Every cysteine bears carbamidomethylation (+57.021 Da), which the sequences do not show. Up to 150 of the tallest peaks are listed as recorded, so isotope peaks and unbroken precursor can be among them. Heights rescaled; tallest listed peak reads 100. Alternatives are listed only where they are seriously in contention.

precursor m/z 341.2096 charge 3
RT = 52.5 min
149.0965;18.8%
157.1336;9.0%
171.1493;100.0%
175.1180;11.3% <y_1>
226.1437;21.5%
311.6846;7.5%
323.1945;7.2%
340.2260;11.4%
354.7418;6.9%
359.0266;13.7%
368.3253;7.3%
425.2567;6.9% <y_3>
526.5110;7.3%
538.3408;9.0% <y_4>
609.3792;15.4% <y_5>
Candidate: LDALALLHR
Match probability: 99%
Precursor mass error: -1.0 ppm; Intensity explained: 17%; Bonds covered: 4 of 8; Protein's organism: Mycobacterium tuberculosis; Measured neutral mass: 1020.607 Da

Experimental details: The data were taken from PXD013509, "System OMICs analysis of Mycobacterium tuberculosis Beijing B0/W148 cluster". The sample originates from Mycobacterium tuberculosis. Protein cleavage by trypsin. The mass spectrometer used for acquisition was Q Exactive.